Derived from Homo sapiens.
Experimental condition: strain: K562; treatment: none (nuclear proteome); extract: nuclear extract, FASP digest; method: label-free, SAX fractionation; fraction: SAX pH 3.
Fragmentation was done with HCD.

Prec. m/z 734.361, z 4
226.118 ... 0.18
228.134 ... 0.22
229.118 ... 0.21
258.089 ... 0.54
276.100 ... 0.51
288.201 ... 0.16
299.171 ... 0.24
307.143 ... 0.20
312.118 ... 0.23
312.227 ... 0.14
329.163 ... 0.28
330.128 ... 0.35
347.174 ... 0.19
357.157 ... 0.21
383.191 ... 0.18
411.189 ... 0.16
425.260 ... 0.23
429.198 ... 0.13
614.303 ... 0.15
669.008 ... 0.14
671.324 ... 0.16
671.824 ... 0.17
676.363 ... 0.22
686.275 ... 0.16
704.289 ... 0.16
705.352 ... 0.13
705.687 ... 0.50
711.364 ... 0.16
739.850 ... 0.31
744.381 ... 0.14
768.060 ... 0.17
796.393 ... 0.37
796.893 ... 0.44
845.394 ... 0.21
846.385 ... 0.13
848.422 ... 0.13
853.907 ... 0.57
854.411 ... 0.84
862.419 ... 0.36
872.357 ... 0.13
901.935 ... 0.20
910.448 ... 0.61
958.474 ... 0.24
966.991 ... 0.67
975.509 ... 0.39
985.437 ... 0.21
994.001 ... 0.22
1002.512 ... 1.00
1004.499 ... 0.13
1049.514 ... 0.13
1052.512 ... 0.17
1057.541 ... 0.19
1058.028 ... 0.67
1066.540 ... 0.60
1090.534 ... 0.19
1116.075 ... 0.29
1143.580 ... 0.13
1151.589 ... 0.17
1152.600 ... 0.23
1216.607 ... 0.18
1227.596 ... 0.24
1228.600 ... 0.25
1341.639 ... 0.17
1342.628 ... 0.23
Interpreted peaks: 228.134 is VQ internal, 229.118 is VE internal, 258.089 is b3-H2O, 276.100 is b3, 288.201 is y2, 299.171 is AVQ internal, 312.118 is EEA-H2O internal, 330.128 is EEA internal, 357.157 is b4-H2O, 425.260 is y3, 429.198 is VEEA internal, 614.303 is y10²⁺, 671.324 is y11²⁺, 671.824 is y11²⁺ iso1, 676.363 is y5, 686.275 is b7-H2O, 704.289 is b7, 711.364 is y18³⁺, 739.850 is y12²⁺, 744.381 is y19³⁺, 768.060 is y20³⁺, 796.393 is y13²⁺, 796.893 is y13²⁺ iso1, 845.394 is y7-NH3, 853.907 is y14²⁺, 854.411 is b16²⁺, 862.419 is y7, 901.935 is y15-NH3²⁺, 910.448 is y15²⁺, 958.474 is y8-NH3, 966.991 is y16²⁺, 975.509 is y8, 985.437 is b10-NH3, 994.001 is y17-NH3²⁺, 1002.512 is y17²⁺, 1057.541 is y18-H2O²⁺, 1058.028 is y18-NH3²⁺, 1066.540 is y18²⁺, 1090.534 is y9, 1116.075 is y19²⁺, 1151.589 is y20²⁺, 1227.596 is y10, 1228.600 is y10 iso1, 1341.639 is y11
Peptide: MGSVEEAVQALIDLHNHDLGENHHLR (0.99)
Mods: none; Elemental formula: C124H196N40O41S; Monoisotopic mass: 2933.4202 Da; Explained intensity: 79%; Cleavages seen: 18 of 25; Protein: Polypyrimidine tract-binding protein 1 (PTBP1, P26599); Measured neutral mass: 2933.415 Da; Stretches of unproven order: M1-S3, V4-E6, G20-E21, N22-H23, L25-R26